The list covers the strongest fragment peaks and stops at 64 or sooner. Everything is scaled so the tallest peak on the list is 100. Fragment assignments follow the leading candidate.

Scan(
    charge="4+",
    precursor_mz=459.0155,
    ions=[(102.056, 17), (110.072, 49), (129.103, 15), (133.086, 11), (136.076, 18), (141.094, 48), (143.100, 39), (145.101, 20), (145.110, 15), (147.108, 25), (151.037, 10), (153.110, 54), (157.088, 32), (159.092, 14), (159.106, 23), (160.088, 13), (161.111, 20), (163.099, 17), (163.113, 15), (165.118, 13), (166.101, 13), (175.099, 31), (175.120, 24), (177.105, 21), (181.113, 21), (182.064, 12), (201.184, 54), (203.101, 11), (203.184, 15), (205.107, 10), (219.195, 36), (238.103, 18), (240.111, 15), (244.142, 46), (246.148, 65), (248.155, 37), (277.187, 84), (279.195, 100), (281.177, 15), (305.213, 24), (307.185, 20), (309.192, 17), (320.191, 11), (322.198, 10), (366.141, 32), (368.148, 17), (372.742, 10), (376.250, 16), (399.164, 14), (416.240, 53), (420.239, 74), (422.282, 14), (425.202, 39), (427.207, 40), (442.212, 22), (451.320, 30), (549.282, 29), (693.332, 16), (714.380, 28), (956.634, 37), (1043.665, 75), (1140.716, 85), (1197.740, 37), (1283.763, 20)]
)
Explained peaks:
102.056	E immonium
110.072	H immonium
305.213	tag ion
372.742	y3^2
420.239	b1
422.282	y4^2
451.320	y1
549.282	b2
693.332	b4
956.634	y5
1043.665	y6
1140.716	y7
1197.740	y8
Top candidate: (+304.21)-DESGPSIVHRK(+304.21)
ID confidence: confident
Molecular formula: C65[13C]14H133N23[15N]2O24; Cleavages seen: 9 of 10; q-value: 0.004; Neutral mass: 1832.033 Da; Residues the ladder does not order: H9-R10

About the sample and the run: Organism of origin: Homo sapiens. Experimental condition: material: wound scraping; clinical group: neuropathic diabetic foot ulcer. Cleaved with trypsin. Which instrument? Q Exactive. Fragments with a clear isotope pattern were recalculated as singly charged ions.